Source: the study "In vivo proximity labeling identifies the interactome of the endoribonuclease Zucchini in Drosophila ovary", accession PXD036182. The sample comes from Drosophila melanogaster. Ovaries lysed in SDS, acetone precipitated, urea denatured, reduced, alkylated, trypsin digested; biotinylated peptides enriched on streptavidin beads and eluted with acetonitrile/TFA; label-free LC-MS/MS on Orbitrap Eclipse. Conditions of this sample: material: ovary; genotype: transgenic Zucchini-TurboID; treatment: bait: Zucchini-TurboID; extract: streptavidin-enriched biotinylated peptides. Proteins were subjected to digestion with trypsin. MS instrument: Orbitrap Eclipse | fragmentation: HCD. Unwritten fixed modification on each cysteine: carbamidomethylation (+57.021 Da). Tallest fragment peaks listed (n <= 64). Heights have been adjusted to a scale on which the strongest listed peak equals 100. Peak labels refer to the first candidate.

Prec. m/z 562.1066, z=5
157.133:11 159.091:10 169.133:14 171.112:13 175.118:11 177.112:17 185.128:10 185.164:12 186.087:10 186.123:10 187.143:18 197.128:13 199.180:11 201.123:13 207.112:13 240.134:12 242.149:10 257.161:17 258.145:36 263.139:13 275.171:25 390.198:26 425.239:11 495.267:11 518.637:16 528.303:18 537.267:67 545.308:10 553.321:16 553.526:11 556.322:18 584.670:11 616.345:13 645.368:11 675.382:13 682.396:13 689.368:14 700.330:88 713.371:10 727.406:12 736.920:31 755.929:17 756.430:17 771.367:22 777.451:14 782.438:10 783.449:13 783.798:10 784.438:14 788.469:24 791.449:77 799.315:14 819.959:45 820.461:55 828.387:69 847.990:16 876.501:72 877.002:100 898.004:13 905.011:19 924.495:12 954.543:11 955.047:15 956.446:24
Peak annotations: 275.171 y2, 390.198 y3, 537.267 y4, 700.330 y5, 771.367 y6, 828.387 y7, 956.446 y9, 616.345 b6, 755.929 b14^2, 791.449 b15^2, 847.990 b16^2, 876.501 b17^2, 584.670 b17^3, 954.543 b19^2, 257.161 y2-H2O, 258.145 y2-NH3, 645.368 b12-NH3^2, 782.438 b15-H2O^2, 157.133 internal IA-CO, 169.133 internal PV-CO, 171.112 internal GI, 185.128 internal IA, 186.087 internal GAG, 197.128 internal PV, 242.149 internal IQ, 756.430 b14^2 isotope, 877.002 b17^2 isotope, 955.047 b19^2 isotope
First choice: KPVFSGIQKHIAFGAIGVGAGAYFDQK
Confidence in the match: 99%
Mods: none
Molecular formula: C132H200N34O34
Precursor mass error: -0.0 ppm
Matched intensity: 59%
Backbone bonds with an ion: 13 of 26
Protein match: NADH dehydrogenase [ubiquinone] 1 subunit C2 (ND-B14.5B, Q9VQM2)
Position in protein: 48-74
Species: Drosophila melanogaster
Order not fixed by the main ion series: K1-G6, I7-G14, Q26-K27